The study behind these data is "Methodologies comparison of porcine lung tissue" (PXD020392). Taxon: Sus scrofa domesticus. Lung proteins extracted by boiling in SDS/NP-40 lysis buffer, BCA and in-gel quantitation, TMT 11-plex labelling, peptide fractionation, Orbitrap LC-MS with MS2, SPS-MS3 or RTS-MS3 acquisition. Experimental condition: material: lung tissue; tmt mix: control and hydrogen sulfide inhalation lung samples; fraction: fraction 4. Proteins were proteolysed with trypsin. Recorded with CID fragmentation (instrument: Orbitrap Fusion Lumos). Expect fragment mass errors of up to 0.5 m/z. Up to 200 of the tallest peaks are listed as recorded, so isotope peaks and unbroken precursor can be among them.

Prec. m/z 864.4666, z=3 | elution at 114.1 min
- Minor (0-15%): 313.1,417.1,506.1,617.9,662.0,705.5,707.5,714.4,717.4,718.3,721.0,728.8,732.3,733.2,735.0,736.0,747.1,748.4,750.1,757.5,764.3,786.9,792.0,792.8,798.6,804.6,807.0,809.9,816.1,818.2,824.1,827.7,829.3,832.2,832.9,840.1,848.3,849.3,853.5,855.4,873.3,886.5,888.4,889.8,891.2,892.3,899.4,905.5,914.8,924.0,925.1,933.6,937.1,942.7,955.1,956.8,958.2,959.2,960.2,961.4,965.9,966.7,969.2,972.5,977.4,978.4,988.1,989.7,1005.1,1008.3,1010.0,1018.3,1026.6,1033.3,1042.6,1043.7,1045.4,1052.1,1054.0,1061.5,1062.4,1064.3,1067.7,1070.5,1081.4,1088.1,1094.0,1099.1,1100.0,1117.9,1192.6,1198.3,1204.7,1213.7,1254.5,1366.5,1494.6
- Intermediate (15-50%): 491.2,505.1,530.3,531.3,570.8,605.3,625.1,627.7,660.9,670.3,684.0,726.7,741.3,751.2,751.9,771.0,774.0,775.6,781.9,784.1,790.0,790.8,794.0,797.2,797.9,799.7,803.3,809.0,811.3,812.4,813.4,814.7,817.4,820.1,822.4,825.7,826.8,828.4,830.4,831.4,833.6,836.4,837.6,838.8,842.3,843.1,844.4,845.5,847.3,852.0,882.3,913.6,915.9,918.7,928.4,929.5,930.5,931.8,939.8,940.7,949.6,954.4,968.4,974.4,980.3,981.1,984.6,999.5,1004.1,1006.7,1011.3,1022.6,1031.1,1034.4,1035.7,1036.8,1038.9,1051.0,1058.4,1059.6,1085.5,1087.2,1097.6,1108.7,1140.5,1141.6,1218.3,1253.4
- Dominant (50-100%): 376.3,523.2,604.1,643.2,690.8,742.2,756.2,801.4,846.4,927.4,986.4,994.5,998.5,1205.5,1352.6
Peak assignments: 376.3 y1, 491.2 y2, 670.3 y10++, 684.0 b9++, 741.3 y4, 751.2 b4, 790.8 y12++, 797.2 b11++, 812.4 y5, 813.4 y5 iso1, 832.9 b12++, 846.4 b5-H2O, 847.3 b5-H2O iso1, 927.4 y6, 928.4 y6 iso1, 994.5 b15++, 998.5 y7, 999.5 y7 iso1, 1031.1 y16++, 1051.0 b16++, 1097.6 y8, 1108.7 b17++, 1140.5 b7, 1141.6 b7 iso1, 1253.4 b8, 1254.5 b8 iso1
Peptide: (tmt)-WDGYLFELLQVADAHLDK(tmt)
Confidence in the match: very high, 99%
Modified residues: a TMT 6/10/11-plex tag on the N-terminus and a TMT 6/10/11-plex tag on K18
Molecular formula: C116[13C]8H185N25[15N]2O33
Share of listed intensity explained: 22%
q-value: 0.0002
Neutral mass: 2590.378 Da